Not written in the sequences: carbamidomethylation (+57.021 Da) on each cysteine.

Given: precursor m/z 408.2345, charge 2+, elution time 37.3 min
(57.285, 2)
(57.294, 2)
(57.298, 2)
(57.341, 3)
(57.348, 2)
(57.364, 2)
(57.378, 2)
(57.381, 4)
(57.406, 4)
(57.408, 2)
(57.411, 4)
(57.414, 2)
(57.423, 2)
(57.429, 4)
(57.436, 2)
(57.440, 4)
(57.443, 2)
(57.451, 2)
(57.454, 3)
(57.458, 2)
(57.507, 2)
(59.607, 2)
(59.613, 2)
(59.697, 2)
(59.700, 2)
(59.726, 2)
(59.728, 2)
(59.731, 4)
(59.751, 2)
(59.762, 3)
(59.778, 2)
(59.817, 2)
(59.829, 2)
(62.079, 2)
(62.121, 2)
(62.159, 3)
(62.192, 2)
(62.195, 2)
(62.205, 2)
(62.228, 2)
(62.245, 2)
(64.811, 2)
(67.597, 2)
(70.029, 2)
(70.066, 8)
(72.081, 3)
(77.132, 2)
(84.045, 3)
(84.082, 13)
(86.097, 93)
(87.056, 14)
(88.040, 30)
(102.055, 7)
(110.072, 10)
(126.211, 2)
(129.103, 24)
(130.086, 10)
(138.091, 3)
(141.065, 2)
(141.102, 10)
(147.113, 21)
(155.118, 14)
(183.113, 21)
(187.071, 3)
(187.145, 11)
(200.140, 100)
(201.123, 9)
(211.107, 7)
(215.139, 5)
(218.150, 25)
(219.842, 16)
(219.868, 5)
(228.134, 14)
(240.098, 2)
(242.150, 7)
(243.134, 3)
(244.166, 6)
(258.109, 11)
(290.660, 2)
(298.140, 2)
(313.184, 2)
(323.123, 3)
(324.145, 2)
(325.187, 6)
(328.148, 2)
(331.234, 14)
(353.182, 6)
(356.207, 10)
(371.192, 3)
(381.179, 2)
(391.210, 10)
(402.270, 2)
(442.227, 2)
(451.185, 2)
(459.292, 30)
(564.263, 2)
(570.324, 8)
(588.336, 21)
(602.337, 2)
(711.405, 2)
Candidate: NLEGALAK
Certainty: 99%
Monoisotopic mass: 814.4549 Da
Cleavages seen: 6 of 7
Stretches of unproven order: N1-L2
Labelled peaks: {"84.045": "imm. E-H2O", "84.082": "imm. K-NH3", "86.097": "imm. L/I", "87.056": "a(1)", "102.055": "imm. E", "129.103": "y(1)-H2O", "130.086": "y(1)-NH3", "147.113": "y(1)", "187.071": "internal EG", "200.140": "a(2)", "201.123": "y(2)-NH3", "211.107": "b(2)-NH3", "215.139": "internal LE-CO", "218.150": "y(2)", "228.134": "b(2)", "240.098": "internal EGA-H2O", "242.150": "internal GAL", "243.134": "internal LE", "258.109": "internal EGA", "313.184": "internal GALA", "331.234": "y(3)", "371.192": "internal LEGA", "402.270": "y(4)", "459.292": "y(5)", "570.324": "y(6)-H2O", "588.336": "y(6)"}

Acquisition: Material from Drosophila melanogaster was analysed. The sample: material: flight muscle. The proteins were cleaved with trypsin. Tandem mass spectra were obtained on Q Exactive HF by means of HCD fragmentation.